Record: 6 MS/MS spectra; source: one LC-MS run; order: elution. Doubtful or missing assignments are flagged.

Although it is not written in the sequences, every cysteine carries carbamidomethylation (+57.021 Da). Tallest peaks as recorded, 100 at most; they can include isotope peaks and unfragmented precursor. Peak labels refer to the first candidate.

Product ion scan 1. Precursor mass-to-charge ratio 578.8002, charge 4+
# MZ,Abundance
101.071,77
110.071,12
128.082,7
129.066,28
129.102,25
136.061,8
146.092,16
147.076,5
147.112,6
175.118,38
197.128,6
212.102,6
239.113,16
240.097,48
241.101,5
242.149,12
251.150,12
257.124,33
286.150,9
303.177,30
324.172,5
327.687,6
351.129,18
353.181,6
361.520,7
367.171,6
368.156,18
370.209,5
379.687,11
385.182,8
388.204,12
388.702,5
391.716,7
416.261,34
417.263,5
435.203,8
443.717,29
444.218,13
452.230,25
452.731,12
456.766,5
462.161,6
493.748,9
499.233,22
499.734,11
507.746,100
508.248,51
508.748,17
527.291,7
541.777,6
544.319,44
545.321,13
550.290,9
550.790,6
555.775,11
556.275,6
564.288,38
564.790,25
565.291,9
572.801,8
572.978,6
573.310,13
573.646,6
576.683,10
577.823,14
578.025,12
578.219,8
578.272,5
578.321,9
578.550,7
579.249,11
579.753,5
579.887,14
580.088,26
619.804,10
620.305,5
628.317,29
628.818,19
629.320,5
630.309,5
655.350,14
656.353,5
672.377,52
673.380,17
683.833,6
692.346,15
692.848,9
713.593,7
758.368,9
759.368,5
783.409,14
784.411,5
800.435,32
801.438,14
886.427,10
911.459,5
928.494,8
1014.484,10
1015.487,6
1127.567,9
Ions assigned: 175.118 (y1 +R), 303.177 (y2 +Q), 416.261 (y3 +L), 544.319 (y4 +Q), 672.377 (y5 +Q), 800.435 (y6 +Q), 928.494 (y7 +Q), 251.150 (b2 +LH), 388.204 (b3 +H), 630.309 (b5 +QN), 758.368 (b6 +Q), 379.687 (b6(2+)), 886.427 (b7 +Q), 443.717 (b7(2+)), 1014.484 (b8 +Q), 507.746 (b8(2+)), 1127.567 (b9 +I), 564.288 (b9(2+)), 628.317 (b10(2+) +Q), 692.346 (b11(2+) +Q), 286.150 (y2-NH3), 527.291 (y4-NH3), 655.350 (y5-NH3), 783.409 (y6-NH3), 911.459 (y7-NH3), 435.203 (b7-NH3(2+)), 555.775 (b9-NH3(2+)), 619.804 (b10-NH3(2+)), 683.833 (b11-NH3(2+)), 578.550 (precursor(4+)), 242.149 (int(QI)), 257.124 (int(QQ)), 370.209 (int(QQI)), 385.182 (int(QQQ)), 101.071 (immonium Q), 110.071 (immonium H), 417.263 (y3 M+1), 444.218 (b7(2+) M+1), 508.248 (b8(2+) M+1), 508.748 (b8(2+) M+2), 545.321 (y4 M+1), 556.275 (b9-NH3(2+) M+1), 564.790 (b9(2+) M+1), 565.291 (b9(2+) M+2), 620.305 (b10-NH3(2+) M+1), 628.818 (b10(2+) M+1), 629.320 (b10(2+) M+2), 656.353 (y5-NH3 M+1), 673.380 (y5 M+1), 692.848 (b11(2+) M+1), 759.368 (b6 M+1), 784.411 (y6-NH3 M+1), 801.438 (y6 M+1), 1015.487 (b8 M+1)
Top candidate: LHHQNQQQIQQQQQQLQR selected as M+1
Certainty: high, 90%
Modified residues: none
Bond coverage: 15 of 17
Organism: Homo sapiens
Measured neutral mass: 2311.172 Da (M+1 peak)

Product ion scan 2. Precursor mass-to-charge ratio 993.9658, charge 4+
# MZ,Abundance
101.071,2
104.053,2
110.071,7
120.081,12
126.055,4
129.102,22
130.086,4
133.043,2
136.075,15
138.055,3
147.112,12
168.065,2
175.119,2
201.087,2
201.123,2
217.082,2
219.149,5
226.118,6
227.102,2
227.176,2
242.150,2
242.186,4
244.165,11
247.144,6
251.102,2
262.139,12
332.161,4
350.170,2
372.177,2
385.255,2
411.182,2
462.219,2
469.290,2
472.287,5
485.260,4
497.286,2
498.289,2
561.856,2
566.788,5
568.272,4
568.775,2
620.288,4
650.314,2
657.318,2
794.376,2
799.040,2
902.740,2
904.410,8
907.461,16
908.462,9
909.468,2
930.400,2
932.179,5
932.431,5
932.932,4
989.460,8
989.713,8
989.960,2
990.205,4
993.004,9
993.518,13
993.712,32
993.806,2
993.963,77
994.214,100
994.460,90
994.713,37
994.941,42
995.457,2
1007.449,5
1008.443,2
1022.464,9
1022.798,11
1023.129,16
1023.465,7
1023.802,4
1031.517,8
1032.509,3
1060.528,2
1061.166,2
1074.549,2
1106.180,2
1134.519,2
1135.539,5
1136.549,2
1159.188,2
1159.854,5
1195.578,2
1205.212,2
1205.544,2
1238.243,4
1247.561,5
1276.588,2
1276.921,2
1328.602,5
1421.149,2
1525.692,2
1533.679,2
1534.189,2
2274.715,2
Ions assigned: 147.112 (y1 +K), 262.139 (y2 +D), 462.219 (y4 +AE), 620.288 (y6 +SA), 1007.449 (y9 +NCL), 1135.539 (y10 +K), 568.272 (y10(2+)), 799.040 (y20(3+)), 1022.464 (y26(3+)), 1159.188 (y29(3+) +CHI), 932.179 (y31(4+) +IH), 247.144 (b2 +FV), 497.286 (b4 +IH), 657.318 (b5 +C), 794.376 (b6 +H), 907.461 (b7 +I), 566.788 (b9(2+) +PQ), 1247.561 (b20(2+)), 129.102 (y1-H2O), 130.086 (y1-NH3), 219.149 (a2), 469.290 (a4), 993.712 (precursor(4+)), 372.177 (int(LEE)), 411.182 (int(IHC)), 101.071 (immonium Q), 110.071 (immonium H), 120.081 (immonium F), 133.043 (immonium C(cam)), 568.775 (y10(2+) M+1), 908.462 (b7 M+1), 909.468 (b7 M+2), 932.431 (y31(4+) M+1), 993.963 (precursor(4+) M+1), 994.214 (precursor(4+) M+2), 994.460 (precursor(4+) M+3), 1022.798 (y26(3+) M+1), 1023.129 (y26(3+) M+2), 1023.465 (y26(3+) M+3), 1136.549 (y10 M+1)
Top candidate: FVIHCHIPQWGSDKCEEQLEETIKNCLSAAEDK selected as M+1
Certainty: high, 90%
Modified residues: only the fixed ones
Bond coverage: 14 of 32
Organism: Homo sapiens
Measured neutral mass: 3971.834 Da (M+1 peak)

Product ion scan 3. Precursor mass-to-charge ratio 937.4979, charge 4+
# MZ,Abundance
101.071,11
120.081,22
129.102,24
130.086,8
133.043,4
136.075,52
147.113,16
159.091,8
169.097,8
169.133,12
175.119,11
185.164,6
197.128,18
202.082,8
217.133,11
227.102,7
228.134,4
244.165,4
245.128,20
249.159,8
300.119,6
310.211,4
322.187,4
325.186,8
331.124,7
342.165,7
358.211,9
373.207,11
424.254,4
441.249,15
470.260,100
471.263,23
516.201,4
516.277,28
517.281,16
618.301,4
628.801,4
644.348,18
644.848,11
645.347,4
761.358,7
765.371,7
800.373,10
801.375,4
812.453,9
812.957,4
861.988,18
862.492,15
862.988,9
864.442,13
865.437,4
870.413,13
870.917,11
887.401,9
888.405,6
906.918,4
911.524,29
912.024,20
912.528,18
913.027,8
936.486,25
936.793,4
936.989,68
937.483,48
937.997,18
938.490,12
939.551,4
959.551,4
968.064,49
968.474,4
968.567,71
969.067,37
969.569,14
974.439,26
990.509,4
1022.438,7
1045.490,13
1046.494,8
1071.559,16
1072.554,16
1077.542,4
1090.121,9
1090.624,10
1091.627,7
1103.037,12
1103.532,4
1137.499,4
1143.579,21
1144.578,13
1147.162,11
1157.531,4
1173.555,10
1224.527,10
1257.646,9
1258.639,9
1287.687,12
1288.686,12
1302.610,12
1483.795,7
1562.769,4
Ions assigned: 147.113 (y1 +K), 373.207 (y3 +PE), 470.260 (y4 +P), 800.373 (y7 +SQD), 887.401 (y8 +S), 974.439 (y9 +S), 1137.499 (y10 +Y), 1224.527 (y11 +S), 939.551 (b9), 812.453 (b16(2+)), 861.988 (b17(2+) +V), 911.524 (b18(2+) +V), 968.064 (b19(2+) +I), 1090.121 (b21(2+) +PF), 129.102 (y1-H2O), 130.086 (y1-NH3), 959.551 (b19-NH3(2+)), 310.211 (int(VIP)), 331.124 (int(SQD)), 358.211 (int(IPF)), 101.071 (immonium Q), 120.081 (immonium F), 136.075 (immonium Y), 471.263 (y4 M+1), 801.375 (y7 M+1), 812.957 (b16(2+) M+1), 862.492 (b17(2+) M+1), 862.988 (b17(2+) M+2), 888.405 (y8 M+1), 912.024 (b18(2+) M+1), 912.528 (b18(2+) M+2), 913.027 (b18(2+) M+3), 968.567 (b19(2+) M+1), 969.067 (b19(2+) M+2), 969.569 (b19(2+) M+3), 1090.624 (b21(2+) M+1)
Top candidate: KPLLESGTLGTKGNVQVVIPFLTESYSSSQDPPEK selected as M+1
Certainty: high, 90%
Modified residues: none
Bond coverage: 14 of 34
Organism: Homo sapiens
Measured neutral mass: 3745.962 Da (M+1 peak)

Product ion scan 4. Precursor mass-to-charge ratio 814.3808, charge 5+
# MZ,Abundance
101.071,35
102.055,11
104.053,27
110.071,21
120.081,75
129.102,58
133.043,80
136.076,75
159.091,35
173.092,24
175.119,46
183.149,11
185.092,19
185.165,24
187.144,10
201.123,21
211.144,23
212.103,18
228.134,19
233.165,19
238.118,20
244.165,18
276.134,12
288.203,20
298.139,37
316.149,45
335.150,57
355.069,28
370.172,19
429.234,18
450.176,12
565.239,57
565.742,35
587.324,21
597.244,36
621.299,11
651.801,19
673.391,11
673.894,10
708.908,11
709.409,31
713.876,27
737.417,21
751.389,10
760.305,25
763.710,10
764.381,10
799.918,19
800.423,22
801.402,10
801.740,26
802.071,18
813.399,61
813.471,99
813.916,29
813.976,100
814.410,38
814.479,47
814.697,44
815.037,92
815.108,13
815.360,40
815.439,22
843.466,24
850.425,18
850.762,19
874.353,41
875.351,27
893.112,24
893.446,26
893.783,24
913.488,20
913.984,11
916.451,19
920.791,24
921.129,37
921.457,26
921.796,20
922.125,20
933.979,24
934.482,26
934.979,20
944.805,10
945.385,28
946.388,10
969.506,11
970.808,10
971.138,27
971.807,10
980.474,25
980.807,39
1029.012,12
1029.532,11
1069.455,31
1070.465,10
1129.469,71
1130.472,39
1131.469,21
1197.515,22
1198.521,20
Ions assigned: 175.119 (y1 +R), 335.150 (y2 +C), 450.176 (y3 +D), 597.244 (y4 +F), 760.305 (y5 +Y), 874.353 (y6 +N), 945.385 (y7 +A), 1129.469 (y9 +PS), 565.239 (y9(2+)), 850.425 (b7), 673.391 (b12(2+)), 708.908 (b13(2+) +A), 737.417 (b14(2+) +G), 933.979 (b17(2+) +YDD), 763.710 (b21(3+)), 801.402 (b22(3+) +I), 893.112 (b24(3+) +FQ), 370.172 (int(PSAN)), 101.071 (immonium Q), 104.053 (immonium M), 110.071 (immonium H), 120.081 (immonium F), 133.043 (immonium C(cam)), 136.076 (immonium Y), 565.742 (y9(2+) M+1), 673.894 (b12(2+) M+1), 709.409 (b13(2+) M+1), 801.740 (b22(3+) M+1), 802.071 (b22(3+) M+2), 875.351 (y6 M+1), 893.446 (b24(3+) M+1), 893.783 (b24(3+) M+2), 934.482 (b17(2+) M+1), 934.979 (b17(2+) M+2), 946.388 (y7 M+1), 1130.472 (y9 M+1), 1131.469 (y9 M+2)
Top candidate: YGRRPYGVGLLIAGYDDMGPHIFQTCPSANYFDCR selected as M+1
Certainty: moderate, 80%
Next best: YGRRPYGVGLLIAGYDDMGPHIFQ(deam)TCPSANYFDCR (very low, 10%)
Organism: Homo sapiens
Measured neutral mass: 4066.868 Da (M+1 peak)

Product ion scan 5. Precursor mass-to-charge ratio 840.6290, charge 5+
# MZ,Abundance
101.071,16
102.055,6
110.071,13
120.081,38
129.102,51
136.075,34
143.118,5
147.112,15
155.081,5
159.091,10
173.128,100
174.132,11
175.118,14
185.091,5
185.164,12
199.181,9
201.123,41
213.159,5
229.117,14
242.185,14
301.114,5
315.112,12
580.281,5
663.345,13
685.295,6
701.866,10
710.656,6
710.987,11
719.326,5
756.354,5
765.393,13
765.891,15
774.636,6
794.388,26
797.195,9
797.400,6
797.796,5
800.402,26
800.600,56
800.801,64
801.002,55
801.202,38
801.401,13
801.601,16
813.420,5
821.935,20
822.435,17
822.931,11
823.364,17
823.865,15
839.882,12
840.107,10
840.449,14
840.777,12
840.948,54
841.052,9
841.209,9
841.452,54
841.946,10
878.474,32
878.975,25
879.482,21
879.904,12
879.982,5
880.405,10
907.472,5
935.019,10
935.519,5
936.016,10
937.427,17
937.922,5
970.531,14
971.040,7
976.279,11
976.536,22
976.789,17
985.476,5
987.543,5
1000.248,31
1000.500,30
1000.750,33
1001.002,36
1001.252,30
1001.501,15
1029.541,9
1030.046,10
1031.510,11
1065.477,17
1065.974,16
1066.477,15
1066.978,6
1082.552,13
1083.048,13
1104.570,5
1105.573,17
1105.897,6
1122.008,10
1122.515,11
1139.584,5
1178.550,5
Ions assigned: 147.112 (y1 +K), 663.345 (y6), 794.388 (y7 +M), 907.472 (y8 +L), 580.281 (y10(2+) +DH), 765.393 (y13(2+) +LKE), 821.935 (y14(2+) +L), 878.474 (y15(2+) +L), 935.019 (y16(2+) +L), 970.531 (y17(2+) +A), 800.402 (y35(5+)), 201.123 (b2 +SL), 129.102 (y1-H2O), 242.185 (y2-H2O), 813.420 (y14-NH3(2+)), 173.128 (a2), 301.114 (int(DGQ)), 315.112 (int(PGC)), 685.295 (int(PGCQEI)), 101.071 (immonium Q), 102.055 (immonium E), 110.071 (immonium H), 120.081 (immonium F), 174.132 (a2 M+1), 765.891 (y13(2+) M+1), 800.600 (y35(5+) M+1), 800.801 (y35(5+) M+2), 801.002 (y35(5+) M+3), 822.435 (y14(2+) M+1), 822.931 (y14(2+) M+2), 878.975 (y15(2+) M+1), 879.482 (y15(2+) M+2), 879.982 (y15(2+) M+3), 935.519 (y16(2+) M+1), 936.016 (y16(2+) M+2), 971.040 (y17(2+) M+1)
Top candidate: SLPGCQEIAEEFRAQEIDGQALLLLKEDHLMSAMNIK selected as M+1
Certainty: high, 85%
Modified residues: only the fixed ones
Bond coverage: 11 of 36
Organism: Homo sapiens
Measured neutral mass: 4198.109 Da (M+1 peak)

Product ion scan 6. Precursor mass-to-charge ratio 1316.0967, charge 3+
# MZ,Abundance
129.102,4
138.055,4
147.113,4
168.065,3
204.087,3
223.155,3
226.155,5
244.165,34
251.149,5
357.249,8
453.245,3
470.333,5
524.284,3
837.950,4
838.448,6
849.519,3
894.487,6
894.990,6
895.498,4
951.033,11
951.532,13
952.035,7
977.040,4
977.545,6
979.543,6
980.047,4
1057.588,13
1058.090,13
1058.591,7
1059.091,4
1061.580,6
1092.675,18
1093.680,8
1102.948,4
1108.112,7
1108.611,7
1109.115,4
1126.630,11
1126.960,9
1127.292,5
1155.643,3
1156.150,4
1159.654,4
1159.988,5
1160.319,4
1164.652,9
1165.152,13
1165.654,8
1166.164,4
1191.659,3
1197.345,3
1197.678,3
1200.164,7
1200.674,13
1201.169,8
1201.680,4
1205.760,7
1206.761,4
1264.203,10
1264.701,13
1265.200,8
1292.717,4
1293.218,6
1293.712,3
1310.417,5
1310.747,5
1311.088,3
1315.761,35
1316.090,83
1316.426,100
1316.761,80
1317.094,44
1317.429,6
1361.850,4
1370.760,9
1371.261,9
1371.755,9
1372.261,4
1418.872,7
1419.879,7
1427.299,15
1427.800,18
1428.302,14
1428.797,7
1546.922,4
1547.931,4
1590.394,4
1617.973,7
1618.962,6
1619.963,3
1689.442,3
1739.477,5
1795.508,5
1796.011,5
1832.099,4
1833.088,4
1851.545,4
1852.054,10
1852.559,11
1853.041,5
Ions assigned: 147.113 (y1 +K), 244.165 (y2 +P), 357.249 (y3 +L), 470.333 (y4 +L), 1092.675 (y10), 1205.760 (y11 +L), 1361.850 (y13 +GV), 1418.872 (y14 +G), 1546.922 (y15 +Q), 1617.973 (y16 +A), 1832.099 (y18 +TI), 251.149 (b2 +HL), 1061.580 (b9), 837.950 (b14(2+)), 894.487 (b15(2+) +L), 951.033 (b16(2+) +L), 979.543 (b17(2+) +G), 1057.588 (b19(2+) +GV), 1108.112 (b20(2+) +T), 1164.652 (b21(2+) +I), 1200.164 (b22(2+) +A), 1264.203 (b23(2+) +Q), 1292.717 (b24(2+) +G), 1370.760 (b26(2+) +GV), 1427.299 (b27(2+) +L), 1851.545 (b35(2+)), 129.102 (y1-H2O), 226.155 (y2-H2O), 1155.643 (b21-H2O(2+)), 1191.659 (b22-NH3(2+)), 223.155 (a2), 1315.761 (precursor(3+)), 453.245 (int(PNIQ)), 524.284 (int(PNIQA)), 838.448 (b14(2+) M+1), 894.990 (b15(2+) M+1), 895.498 (b15(2+) M+2), 951.532 (b16(2+) M+1), 952.035 (b16(2+) M+2), 980.047 (b17(2+) M+1), 1058.090 (b19(2+) M+1), 1058.591 (b19(2+) M+2), 1059.091 (b19(2+) M+3), 1093.680 (y10 M+1), 1108.611 (b20(2+) M+1), 1109.115 (b20(2+) M+2), 1156.150 (b21-H2O(2+) M+1), 1165.152 (b21(2+) M+1), 1165.654 (b21(2+) M+2), 1166.164 (b21(2+) M+3), 1200.674 (b22(2+) M+1), 1201.169 (b22(2+) M+2), 1201.680 (b22(2+) M+3), 1206.761 (y11 M+1), 1264.701 (b23(2+) M+1), 1265.200 (b23(2+) M+2), 1293.218 (b24(2+) M+1), 1293.712 (b24(2+) M+2), 1316.090 (precursor(3+) M+1), 1316.426 (precursor(3+) M+2), 1316.761 (precursor(3+) M+3), 1371.261 (b26(2+) M+1), 1371.755 (b26(2+) M+2), 1372.261 (b26(2+) M+3), 1419.879 (y14 M+1), 1427.800 (b27(2+) M+1), 1428.302 (b27(2+) M+2), 1428.797 (b27(2+) M+3), 1547.931 (y15 M+1), 1618.962 (y16 M+1), 1619.963 (y16 M+2), 1833.088 (y18 M+1), 1852.054 (b35(2+) M+1), 1852.559 (b35(2+) M+2)
Top candidate: HLQLAIRNDEELNKLLGGVTIAQGGVLPNIQAVLLPK selected as M+1
Certainty: high, 90%
Modified residues: none
Bond coverage: 18 of 36
Measured neutral mass: 3945.268 Da (M+1 peak)

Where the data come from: The analysed material came from Homo sapiens. The protease used was trypsin. Fragmented using HCD.